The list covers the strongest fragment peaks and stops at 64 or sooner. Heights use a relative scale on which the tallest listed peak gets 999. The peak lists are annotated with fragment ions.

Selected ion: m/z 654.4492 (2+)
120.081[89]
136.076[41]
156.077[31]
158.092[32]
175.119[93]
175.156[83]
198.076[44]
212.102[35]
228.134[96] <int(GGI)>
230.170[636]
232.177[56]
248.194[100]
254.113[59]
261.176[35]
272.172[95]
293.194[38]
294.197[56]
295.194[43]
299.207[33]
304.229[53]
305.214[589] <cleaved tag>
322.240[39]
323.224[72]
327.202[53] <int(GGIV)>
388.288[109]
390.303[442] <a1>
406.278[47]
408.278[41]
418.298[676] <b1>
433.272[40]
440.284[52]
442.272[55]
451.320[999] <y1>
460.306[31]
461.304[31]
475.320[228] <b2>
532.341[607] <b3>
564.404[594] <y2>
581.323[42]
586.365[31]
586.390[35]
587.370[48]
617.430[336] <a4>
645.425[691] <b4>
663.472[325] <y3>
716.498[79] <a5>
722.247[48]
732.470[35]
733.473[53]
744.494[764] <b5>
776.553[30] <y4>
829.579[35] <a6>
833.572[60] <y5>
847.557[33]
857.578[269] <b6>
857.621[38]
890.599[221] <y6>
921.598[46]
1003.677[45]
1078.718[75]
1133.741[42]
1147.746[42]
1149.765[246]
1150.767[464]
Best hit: [+304.2071]-LGGIVLK[+304.2071]
P(correct): 99%
Mods: a TMTpro tag on the N-terminus and a TMTpro tag on K7
Elemental formula: C49[13C]14H112N10[15N]4O14
Error: +0.4 ppm
Share of listed intensity explained: 67%
Bond coverage: 6 of 6
From protein: Sacsin (Sacs, D4A1D3)
Precursor neutral mass: 1306.884 Da

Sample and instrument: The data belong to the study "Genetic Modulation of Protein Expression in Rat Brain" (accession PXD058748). Source organism: Rattus norvegicus. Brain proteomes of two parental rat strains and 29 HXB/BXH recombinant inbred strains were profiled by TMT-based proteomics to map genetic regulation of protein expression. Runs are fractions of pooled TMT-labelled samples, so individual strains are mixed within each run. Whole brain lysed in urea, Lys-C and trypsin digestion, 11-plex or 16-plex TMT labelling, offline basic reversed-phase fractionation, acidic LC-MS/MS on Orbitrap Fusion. The digestion used trypsin. Instrument and fragmentation method: Orbitrap Fusion, HCD.